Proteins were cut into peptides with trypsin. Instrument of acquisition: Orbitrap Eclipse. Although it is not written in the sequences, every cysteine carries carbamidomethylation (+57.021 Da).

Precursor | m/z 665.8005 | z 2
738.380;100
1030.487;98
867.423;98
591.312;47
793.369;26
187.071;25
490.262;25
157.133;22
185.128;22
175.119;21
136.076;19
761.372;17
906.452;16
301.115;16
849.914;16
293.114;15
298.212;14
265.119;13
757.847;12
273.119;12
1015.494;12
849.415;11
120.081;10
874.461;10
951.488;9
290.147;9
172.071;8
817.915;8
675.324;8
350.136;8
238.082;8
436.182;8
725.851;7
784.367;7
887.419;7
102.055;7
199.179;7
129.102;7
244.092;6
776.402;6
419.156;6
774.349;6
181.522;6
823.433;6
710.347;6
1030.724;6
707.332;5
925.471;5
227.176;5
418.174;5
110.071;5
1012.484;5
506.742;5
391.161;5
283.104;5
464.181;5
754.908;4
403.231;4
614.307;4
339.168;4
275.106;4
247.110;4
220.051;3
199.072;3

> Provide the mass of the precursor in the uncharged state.
The value is 1329.586 Da, the product of (m/z − 1.00728) and 2.

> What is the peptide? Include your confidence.
* GGGEYEFTSIDR: secure

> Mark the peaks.
738.38 y6+ | 1030.49 y8+ | 867.42 y7+ | 591.31 y5+ | 187.07 internal-GE | 490.26 y4+ | 175.12 y1+ | 136.08 immonium Y | 301.12 b4+ | 293.11 internal-EY | 265.12 internal-EY-CO | 273.12 y2-NH3+ | 849.42 y7-H2O+ | 120.08 immonium F | 290.15 y2+ | 172.07 b3+ | 350.14 internal-GEY | 436.18 a5+ | 102.06 immonium E | 244.09 internal-GGE | 1012.48 y8-H2O+ | 506.74 y8-H2O++ | 283.10 b4-H2O+ | 464.18 b5+ | 403.23 y3+

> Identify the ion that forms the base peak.
Ion y6+ is the peak at m/z 738.380: the last 6 residues (FTSIDR), charge 1+.

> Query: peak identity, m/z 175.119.
m/z: 175.119 | Ion: y1+ | Description: the last residue (R), charge 1+

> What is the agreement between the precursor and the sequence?
The calculated m/z is 665.7991, so the error is +2.1 ppm.